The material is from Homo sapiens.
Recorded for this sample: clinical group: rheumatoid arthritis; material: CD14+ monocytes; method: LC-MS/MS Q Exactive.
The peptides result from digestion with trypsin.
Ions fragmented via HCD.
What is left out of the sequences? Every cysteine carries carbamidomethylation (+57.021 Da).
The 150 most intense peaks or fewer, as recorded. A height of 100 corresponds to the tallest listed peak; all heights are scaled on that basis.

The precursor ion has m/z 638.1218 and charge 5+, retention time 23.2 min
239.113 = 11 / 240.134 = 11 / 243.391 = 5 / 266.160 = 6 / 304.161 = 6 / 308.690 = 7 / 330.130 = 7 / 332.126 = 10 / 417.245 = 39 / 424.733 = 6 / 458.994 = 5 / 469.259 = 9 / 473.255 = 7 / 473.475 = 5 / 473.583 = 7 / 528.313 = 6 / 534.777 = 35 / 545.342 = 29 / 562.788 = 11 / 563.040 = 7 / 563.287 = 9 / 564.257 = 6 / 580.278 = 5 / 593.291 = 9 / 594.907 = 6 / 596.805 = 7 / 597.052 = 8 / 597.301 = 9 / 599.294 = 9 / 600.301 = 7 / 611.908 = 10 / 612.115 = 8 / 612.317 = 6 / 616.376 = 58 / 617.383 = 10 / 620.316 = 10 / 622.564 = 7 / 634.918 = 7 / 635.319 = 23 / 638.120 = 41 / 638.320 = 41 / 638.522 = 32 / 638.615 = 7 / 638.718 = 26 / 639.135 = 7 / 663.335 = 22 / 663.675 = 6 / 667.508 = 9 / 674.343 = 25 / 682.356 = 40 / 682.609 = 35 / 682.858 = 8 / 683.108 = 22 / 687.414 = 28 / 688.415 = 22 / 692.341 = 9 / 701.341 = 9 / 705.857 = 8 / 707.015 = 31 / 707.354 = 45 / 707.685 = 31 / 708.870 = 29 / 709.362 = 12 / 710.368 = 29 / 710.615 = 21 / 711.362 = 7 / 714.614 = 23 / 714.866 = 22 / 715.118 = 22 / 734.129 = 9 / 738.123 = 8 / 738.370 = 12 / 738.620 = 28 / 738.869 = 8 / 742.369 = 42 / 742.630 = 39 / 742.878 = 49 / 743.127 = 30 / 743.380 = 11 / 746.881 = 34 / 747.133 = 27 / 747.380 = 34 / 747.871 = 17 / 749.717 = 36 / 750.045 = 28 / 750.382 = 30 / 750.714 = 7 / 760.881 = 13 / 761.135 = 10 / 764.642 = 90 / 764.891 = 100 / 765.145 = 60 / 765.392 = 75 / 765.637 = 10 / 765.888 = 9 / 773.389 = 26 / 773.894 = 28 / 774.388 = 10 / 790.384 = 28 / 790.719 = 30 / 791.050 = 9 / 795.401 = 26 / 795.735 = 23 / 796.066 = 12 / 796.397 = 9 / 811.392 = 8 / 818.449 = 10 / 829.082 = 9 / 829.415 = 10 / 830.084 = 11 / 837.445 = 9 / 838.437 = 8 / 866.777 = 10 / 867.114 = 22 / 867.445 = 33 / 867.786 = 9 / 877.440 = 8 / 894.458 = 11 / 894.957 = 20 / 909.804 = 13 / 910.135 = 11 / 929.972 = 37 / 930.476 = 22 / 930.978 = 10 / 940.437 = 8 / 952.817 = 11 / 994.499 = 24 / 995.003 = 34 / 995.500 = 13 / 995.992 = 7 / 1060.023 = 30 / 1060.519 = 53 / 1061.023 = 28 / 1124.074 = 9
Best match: MAEEKLTHKMEANKENREAQMAAKLER - 99%
Mods: none; Formula: C131H224N42O44S3; Bonds covered: 19 of 26; Residues the ladder does not order: A2-E3, E4-K5, N16-Q20, E26-R27
Annotation: y(2) (304.161), y(5)²⁺ (308.690), int(AEE) (330.130), b(3) (332.126), y(3) (417.245), y(4)-NH3 (528.313), b(9)²⁺ (534.777), y(4) (545.342), y(26)⁵⁺ (611.908), y(5) (616.376), y(5) M+1 (617.383), y(16)³⁺ (620.316), p⁵⁺ (638.120), p⁵⁺ M+1 (638.320), p⁵⁺ M+2 (638.522), p⁵⁺ M+3 (638.718), y(17)³⁺ (663.335), y(17)³⁺ M+1 (663.675), y(6) (687.414), y(6) M+1 (688.415), y(18)³⁺ (707.015), y(18)³⁺ M+1 (707.354), y(18)³⁺ M+2 (707.685), y(12)²⁺ (708.870), y(19)³⁺ (749.717), y(19)³⁺ M+1 (750.045), y(19)³⁺ M+2 (750.382), y(19)³⁺ M+3 (750.714), y(13)-NH3²⁺ (764.891), y(13)-NH3²⁺ M+1 (765.392), y(13)-NH3²⁺ M+2 (765.888), y(13)²⁺ (773.389), y(13)²⁺ M+1 (773.894), b(20)³⁺ (790.384), b(20)³⁺ M+1 (790.719), b(20)³⁺ M+2 (791.050), y(20)³⁺ (795.401), y(20)³⁺ M+1 (795.735), y(20)³⁺ M+2 (796.066), y(20)³⁺ M+3 (796.397), y(7) (818.449), y(21)³⁺ (829.082), y(21)³⁺ M+1 (829.415), y(14)²⁺ (837.445), y(22)³⁺ (866.777), y(22)³⁺ M+1 (867.114), y(22)³⁺ M+2 (867.445), y(22)³⁺ M+3 (867.786), y(15)²⁺ (894.458), y(15)²⁺ M+1 (894.957), y(16)²⁺ (929.972), y(16)²⁺ M+1 (930.476), y(16)²⁺ M+2 (930.978), b(8) (940.437), y(17)²⁺ (994.499), y(17)²⁺ M+1 (995.003), y(17)²⁺ M+2 (995.500), y(18)²⁺ (1060.023), y(18)²⁺ M+1 (1060.519), y(18)²⁺ M+2 (1061.023), y(19)²⁺ (1124.074)